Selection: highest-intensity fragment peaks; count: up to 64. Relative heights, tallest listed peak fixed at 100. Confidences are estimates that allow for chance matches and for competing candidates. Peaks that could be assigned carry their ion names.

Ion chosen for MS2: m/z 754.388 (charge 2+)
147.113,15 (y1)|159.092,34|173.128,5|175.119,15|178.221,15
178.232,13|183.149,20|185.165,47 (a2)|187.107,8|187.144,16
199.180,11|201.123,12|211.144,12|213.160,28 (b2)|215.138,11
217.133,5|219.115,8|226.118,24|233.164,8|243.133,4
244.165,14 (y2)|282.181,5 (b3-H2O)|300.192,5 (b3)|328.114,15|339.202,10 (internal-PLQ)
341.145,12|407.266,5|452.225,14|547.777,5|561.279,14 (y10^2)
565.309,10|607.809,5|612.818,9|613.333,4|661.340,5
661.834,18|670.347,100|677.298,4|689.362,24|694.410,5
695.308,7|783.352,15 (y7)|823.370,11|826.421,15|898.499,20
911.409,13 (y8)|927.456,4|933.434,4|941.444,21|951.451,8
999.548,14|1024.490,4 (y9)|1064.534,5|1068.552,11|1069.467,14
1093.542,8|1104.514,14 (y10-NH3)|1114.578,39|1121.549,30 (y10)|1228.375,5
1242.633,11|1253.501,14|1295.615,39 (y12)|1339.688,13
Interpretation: IVSSPLQFC(mmts)AATPK [99%]
Modified residues: methylthio (MMTS) blocking on C9
Theoretical neutral mass: 1506.7575 Da
Matched intensity: 27%
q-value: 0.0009
Taxon: Mus musculus
Measured neutral mass: 1506.761 Da
Stretches of unproven order: I1-V2, F8-T12
Probable second peptide in the scan: QNHESVQWC(mmts)YDNFINYR [z=3] - y1 at 175.119, y3 at 452.225, y4 at 565.309, b6 at 695.308, b7 at 823.370, y6 at 826.421, y7 at 941.444, y9 at 1253.501

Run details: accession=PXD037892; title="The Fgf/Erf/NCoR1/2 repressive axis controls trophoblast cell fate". The origin of the sample is Mus musculus. The sample: strain: TSGFP trophoblast stem cell line; material: trophoblast stem cells; genotype: Tbl1x-3xFlag overexpression; treatment: PD0325901; dose: 3 µM; extract: anti-FLAG co-immunoprecipitation of nuclear extract, on-bead digest; method: Orbitrap Fusion Lumos. Protease: trypsin. Fragmented using HCD.